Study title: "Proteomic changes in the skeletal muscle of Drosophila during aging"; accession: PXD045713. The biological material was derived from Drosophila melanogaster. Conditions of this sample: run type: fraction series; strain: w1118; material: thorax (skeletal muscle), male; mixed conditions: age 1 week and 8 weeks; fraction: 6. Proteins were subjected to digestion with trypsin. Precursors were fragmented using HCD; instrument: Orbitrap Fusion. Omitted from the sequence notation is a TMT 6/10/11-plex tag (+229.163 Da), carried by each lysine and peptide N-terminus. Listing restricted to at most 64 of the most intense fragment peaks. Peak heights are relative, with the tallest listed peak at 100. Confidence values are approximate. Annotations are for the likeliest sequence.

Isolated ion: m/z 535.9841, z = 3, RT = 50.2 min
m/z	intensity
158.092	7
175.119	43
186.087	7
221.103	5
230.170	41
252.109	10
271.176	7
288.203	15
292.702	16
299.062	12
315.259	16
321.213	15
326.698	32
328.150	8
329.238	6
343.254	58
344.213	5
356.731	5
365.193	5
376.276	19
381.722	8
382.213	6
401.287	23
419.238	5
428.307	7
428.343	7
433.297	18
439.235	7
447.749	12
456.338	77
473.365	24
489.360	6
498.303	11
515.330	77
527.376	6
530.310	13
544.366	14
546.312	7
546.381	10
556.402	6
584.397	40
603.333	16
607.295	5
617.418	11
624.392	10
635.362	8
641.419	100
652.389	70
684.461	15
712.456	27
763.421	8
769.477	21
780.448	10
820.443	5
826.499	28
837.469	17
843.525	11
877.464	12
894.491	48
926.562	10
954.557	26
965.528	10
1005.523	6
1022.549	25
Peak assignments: 175.119 [y1 +R] | 288.203 [y2 +L] | 401.287 [y3 +L] | 515.330 [y4 +N] | 652.389 [y5 +H] | 326.698 [y5++] | 780.448 [y6 +Q] | 837.469 [y7 +G] | 419.238 [y7++] | 894.491 [y8 +G] | 447.749 [y8++] | 965.528 [y9 +A] | 1022.549 [y10 +G] | 343.254 [b1 +L] | 456.338 [b2 +L] | 584.397 [b3 +Q] | 641.419 [b4 +G] | 712.456 [b5 +A] | 769.477 [b6 +G] | 826.499 [b7 +G] | 954.557 [b8 +Q] | 546.312 [b9++ +H] | 603.333 [b10++ +N] | 158.092 [y1-NH3] | 271.176 [y2-NH3] | 498.303 [y4-NH3] | 635.362 [y5-NH3] | 763.421 [y6-NH3] | 382.213 [y6-NH3++] | 820.443 [y7-NH3] | 877.464 [y8-NH3] | 439.235 [y8-NH3++] | 1005.523 [y10-NH3] | 624.392 [b4-NH3] | 315.259 [a1] | 428.343 [a2] | 556.402 [a3] | 684.461 [a5] | 926.562 [a8] | 530.310 [precursor-NH3+++] | 186.087 [internal-QG] | 252.109 [internal-HN] | 365.193 [internal-HNL] | 230.170 [tag ion]
Shortlist:
* LLQGAGGQHNLLR 0.99
Formula: C67[13C]4H121N22[15N]O19
Monoisotopic mass: 1604.9314 Da
Mass error: -0.6 ppm
Share of listed intensity explained: 83%
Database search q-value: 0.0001
Source protein: Rabconnectin-3B, isoform A (Rbcn-3B, Q9W543)
Location: 325-337
Taxon: Drosophila melanogaster
Measured neutral mass: 1604.930 Da
Residues whose order the peaks leave open: none